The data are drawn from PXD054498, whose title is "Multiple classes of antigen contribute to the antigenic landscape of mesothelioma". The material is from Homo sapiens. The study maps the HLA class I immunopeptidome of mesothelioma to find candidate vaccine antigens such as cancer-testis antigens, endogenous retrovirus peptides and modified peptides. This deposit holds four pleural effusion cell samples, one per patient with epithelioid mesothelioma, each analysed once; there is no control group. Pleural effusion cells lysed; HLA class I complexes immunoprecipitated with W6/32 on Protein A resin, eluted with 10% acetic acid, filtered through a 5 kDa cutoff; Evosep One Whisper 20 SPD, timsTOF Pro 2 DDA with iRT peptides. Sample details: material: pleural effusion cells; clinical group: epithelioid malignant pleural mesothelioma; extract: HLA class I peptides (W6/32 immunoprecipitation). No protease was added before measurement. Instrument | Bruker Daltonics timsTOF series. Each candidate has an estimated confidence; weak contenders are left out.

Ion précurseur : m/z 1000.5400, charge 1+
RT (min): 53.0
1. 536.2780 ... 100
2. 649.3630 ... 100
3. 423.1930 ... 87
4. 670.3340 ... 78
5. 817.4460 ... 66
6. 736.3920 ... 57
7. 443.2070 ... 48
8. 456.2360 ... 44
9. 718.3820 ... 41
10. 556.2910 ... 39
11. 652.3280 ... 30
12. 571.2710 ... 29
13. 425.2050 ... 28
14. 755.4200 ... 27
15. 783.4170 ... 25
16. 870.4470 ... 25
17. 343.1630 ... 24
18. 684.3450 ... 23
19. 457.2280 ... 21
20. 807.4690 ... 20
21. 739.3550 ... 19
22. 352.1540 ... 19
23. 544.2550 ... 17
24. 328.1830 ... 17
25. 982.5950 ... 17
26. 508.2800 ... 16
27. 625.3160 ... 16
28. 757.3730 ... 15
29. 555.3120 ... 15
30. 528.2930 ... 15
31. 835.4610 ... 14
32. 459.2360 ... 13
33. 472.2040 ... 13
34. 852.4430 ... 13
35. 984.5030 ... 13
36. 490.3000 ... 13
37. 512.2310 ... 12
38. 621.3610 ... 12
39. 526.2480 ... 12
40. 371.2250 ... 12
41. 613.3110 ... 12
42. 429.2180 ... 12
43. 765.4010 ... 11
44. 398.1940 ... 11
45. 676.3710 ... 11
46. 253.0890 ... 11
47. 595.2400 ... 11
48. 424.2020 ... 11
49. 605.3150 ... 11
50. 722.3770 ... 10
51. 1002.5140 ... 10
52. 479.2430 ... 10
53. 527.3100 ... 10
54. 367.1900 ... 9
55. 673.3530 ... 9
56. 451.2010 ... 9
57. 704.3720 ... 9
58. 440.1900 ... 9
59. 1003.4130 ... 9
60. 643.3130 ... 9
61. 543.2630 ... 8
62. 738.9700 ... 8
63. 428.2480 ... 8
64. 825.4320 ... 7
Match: DHVALLSVF [very strong, 99%]
Modified residues: none | Elemental formula: C47H73N11O13 | Matched intensity: 38% | Source protein: ATP-dependent RNA helicase A (DHX9, Q08211) | Location: 914-922 | Precursor neutral mass: 999.533 Da | Residues the ladder does not order: D1-H2
Fragment annotation:
b5: 536.2780
b6: 649.3630
b4: 423.1930
b8-H2O: 817.4460
b7: 736.3920
b7-H2O: 718.3820
a8: 807.4690
b3: 352.1540
a5: 508.2800
b8: 835.4610
a6: 621.3610
b2: 253.0890
b4+i: 424.2020